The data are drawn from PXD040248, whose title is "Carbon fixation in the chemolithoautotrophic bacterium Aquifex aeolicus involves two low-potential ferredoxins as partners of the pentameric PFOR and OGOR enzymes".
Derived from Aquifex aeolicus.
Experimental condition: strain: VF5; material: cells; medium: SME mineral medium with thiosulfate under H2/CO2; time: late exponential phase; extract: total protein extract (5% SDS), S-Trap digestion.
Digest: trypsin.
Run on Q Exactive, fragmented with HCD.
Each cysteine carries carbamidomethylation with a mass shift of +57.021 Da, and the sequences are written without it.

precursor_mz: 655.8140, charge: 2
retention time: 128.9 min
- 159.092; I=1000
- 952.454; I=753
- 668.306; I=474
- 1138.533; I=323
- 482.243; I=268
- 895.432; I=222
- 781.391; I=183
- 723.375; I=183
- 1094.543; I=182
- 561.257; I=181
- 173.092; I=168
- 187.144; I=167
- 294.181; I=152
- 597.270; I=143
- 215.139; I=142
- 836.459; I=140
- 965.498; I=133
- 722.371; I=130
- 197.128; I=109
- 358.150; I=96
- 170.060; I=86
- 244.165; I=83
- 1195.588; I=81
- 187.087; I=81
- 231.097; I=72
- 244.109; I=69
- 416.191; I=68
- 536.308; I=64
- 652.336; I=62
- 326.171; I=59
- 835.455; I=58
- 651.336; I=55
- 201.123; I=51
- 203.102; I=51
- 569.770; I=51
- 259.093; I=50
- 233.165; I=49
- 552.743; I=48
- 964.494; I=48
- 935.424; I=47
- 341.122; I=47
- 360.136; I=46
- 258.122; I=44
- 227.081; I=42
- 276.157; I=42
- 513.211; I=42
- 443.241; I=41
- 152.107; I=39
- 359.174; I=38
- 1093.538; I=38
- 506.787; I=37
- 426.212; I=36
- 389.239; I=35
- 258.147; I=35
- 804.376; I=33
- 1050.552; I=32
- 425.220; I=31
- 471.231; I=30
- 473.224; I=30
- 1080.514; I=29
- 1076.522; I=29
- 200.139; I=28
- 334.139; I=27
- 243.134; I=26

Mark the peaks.
294.181 [y2 +FK], 425.220 [y3 +M], 482.243 [y4 +G], 597.270 [y5 +D], 668.306 [y6 +A], 781.391 [y7 +I], 895.432 [y8 +N], 952.454 [y9 +G], 1138.533 [y10 +W], 569.770 [y10^2+], 173.092 [b2 +TA], 359.174 [b3 +W], 416.191 [b4 +G], 935.424 [y9-NH3], 561.257 [y10-NH3^2+], 513.211 [b5-NH3], 244.109 [int WG], 258.122 [int AW], 358.150 [int WGN], 471.231 [int WGNI], 159.092 [Imm-W]

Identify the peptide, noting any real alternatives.
TAWGNIADGMFK (99%)

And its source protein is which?
Porin (aq_1862, O67714), residues 175 to 186.

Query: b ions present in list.
b2, b3 and b4.